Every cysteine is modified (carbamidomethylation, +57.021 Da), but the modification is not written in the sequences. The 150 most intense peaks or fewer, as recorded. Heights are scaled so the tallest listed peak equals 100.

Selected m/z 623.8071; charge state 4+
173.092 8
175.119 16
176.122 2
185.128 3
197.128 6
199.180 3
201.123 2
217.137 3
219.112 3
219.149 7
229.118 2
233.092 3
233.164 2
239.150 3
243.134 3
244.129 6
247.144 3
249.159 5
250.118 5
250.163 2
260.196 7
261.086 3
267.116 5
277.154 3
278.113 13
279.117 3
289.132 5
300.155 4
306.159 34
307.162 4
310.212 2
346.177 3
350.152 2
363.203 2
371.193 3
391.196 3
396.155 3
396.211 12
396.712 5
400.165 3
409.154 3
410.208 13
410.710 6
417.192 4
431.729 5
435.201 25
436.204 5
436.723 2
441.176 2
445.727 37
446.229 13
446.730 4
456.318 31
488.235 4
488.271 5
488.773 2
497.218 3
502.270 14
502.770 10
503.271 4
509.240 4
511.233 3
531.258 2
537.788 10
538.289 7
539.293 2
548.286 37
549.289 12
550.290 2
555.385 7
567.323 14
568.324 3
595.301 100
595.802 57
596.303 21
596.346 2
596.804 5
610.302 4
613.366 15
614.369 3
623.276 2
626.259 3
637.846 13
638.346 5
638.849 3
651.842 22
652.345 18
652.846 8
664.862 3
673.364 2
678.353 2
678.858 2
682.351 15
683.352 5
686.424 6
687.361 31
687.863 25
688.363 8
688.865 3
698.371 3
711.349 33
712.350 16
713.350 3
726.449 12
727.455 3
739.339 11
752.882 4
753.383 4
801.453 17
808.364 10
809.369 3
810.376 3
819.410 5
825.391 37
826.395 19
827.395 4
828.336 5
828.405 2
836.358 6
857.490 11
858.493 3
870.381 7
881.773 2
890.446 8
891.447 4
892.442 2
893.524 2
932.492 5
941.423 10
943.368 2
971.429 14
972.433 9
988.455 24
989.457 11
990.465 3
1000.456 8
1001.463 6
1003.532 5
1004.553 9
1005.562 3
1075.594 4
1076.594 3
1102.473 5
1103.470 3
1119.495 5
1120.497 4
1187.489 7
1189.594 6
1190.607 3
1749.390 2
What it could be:
* VRVPDDHAIADLAMYNYIEMR | high
Modifications: none; Molecular formula: C109H170N30O33S2; Calculated mass: 2491.1988 Da; Precursor error: +0.2 ppm; Cleavages seen: 16 of 20; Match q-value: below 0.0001; Stretches of unproven order: V1-D5
Marked peaks: 175.12 -> y1; 176.12 -> y1 13C; 185.13 -> int. AI; 197.13 -> int. VP; 201.12 -> int. DL-CO; 229.12 -> int. DL; 239.15 -> b2-NH3; 243.13 -> int. IE; 249.16 -> int. YI-CO; 250.12 -> int. YN-CO; 277.15 -> int. YI; 278.11 -> int. YN; 279.12 -> int. YN 13C; 289.13 -> y2-NH3; 300.16 -> int. IAD; 306.16 -> y2; 307.16 -> y2 13C; 371.19 -> int. AIAD; 391.20 -> int. NYI; 409.15 -> int. MYN; 410.21 -> b7++; 410.71 -> b7++ 13C; 417.19 -> y3-H2O; 435.20 -> y3; 436.20 -> y3 13C; 436.72 -> b8-H2O++; 441.18 -> int. YNY; 445.73 -> b8++; 446.23 -> b8++ 13C; 446.73 -> b8++ 13C2; 502.27 -> b9++; 502.77 -> b9++ 13C; 503.27 -> b9++ 13C2; 531.26 -> y4-NH3; 537.79 -> b10++; 538.29 -> b10++ 13C; 548.29 -> y4; 549.29 -> y4 13C; 550.29 -> y4 13C2; 567.32 -> b5; 568.32 -> b5 13C; 595.30 -> b11++; 595.80 -> b11++ 13C; 596.30 -> b11++ 13C2; 596.80 -> b11++ 13C3; 651.84 -> b12++; 652.35 -> b12++ 13C; 652.85 -> b12++ 13C2; 678.35 -> b13-H2O++; 678.86 -> b13-H2O++ 13C; 682.35 -> b6; 683.35 -> b6 13C; 687.36 -> b13++; 687.86 -> b13++ 13C; 688.36 -> b13++ 13C2; 688.87 -> b13++ 13C3; 711.35 -> y5; 712.35 -> y5 13C; 713.35 -> y5 13C2; 752.88 -> b14++; 753.38 -> b14++ 13C; 808.36 -> y6-NH3; 809.37 -> y6-NH3 13C; 810.38 -> y6-NH3 13C2; 819.41 -> b7; 825.39 -> y6; 826.40 -> y6 13C; 827.40 -> y6 13C2; 828.41 -> y6 13C3; 890.45 -> b8; 891.45 -> b8 13C; 892.44 -> b8 13C2; 971.43 -> y7-NH3; 972.43 -> y7-NH3 13C; 988.46 -> y7; 989.46 -> y7 13C; 990.47 -> y7 13C2; 1003.53 -> b9; 1102.47 -> y8-NH3; 1103.47 -> y8-NH3 13C; 1119.50 -> y8; 1120.50 -> y8 13C; 1189.59 -> b11; 1190.61 -> b11 13C

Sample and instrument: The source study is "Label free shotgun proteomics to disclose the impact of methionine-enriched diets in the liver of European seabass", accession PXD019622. Material from Dicentrarchus labrax was analysed. Sample details: material: liver; time: 85 days of feeding. The protease here was trypsin. The spectra were recorded on Q Exactive.